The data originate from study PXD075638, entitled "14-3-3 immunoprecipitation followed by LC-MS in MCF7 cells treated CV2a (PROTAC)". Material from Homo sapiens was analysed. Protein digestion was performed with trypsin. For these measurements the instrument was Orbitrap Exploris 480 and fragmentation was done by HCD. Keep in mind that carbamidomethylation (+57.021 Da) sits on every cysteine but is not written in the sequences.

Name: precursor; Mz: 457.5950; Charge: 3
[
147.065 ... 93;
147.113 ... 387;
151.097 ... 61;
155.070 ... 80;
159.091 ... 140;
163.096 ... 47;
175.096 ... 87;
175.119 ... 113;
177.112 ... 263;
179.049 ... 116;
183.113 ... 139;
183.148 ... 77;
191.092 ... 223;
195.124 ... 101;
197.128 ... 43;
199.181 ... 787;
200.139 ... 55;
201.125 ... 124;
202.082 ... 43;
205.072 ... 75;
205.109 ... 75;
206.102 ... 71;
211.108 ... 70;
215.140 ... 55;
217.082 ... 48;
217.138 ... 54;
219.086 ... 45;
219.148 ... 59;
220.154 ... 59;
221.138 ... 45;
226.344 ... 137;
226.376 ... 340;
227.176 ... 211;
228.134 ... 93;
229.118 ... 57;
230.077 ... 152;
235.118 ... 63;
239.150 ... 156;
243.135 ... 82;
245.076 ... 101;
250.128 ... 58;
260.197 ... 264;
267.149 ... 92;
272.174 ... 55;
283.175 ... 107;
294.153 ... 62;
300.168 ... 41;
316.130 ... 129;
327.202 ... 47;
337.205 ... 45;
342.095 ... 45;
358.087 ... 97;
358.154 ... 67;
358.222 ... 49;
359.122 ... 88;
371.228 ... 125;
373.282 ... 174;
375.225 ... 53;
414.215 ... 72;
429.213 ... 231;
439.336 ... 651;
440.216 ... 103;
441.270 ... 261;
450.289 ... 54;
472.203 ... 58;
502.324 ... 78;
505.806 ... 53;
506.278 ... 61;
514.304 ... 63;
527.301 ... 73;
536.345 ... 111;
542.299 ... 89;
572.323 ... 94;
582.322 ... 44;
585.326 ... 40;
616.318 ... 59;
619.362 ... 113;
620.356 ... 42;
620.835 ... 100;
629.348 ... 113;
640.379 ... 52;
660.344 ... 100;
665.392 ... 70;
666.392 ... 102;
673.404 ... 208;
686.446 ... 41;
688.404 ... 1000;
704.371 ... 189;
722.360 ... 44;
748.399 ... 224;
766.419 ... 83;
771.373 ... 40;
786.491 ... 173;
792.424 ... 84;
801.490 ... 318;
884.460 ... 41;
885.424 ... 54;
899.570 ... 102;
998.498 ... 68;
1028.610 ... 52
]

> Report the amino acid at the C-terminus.
Lysine (K)

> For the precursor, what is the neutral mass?
The expression (m/z − 1.00728) × 3 evaluates to 1369.763 Da.

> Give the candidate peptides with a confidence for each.
- LNDELLHYILK, probability 99%

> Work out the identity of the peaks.
147.113 y1 | 200.139 a2 | 211.108 b2-NH3 | 228.134 b2 | 260.197 y2 | 337.205 y5(2+) | 373.282 y3 | 450.289 y7(2+) | 472.203 b4 | 505.806 y8-H2O(2+) | 536.345 y4 | 572.323 y9(2+) | 620.835 y10-NH3(2+) | 629.348 y10(2+) | 673.404 y5 | 786.491 y6 | 899.570 y7 | 998.498 b8 | 1028.610 y8

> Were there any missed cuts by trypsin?
No missed sites.

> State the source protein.
Probable E3 ubiquitin-protein ligase HECTD4 (HECTD4, Q9Y4D8), residues 402 to 412.

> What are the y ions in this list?
y1, y2, y3, y4, y5, y6, y7, y8, y9 and y10.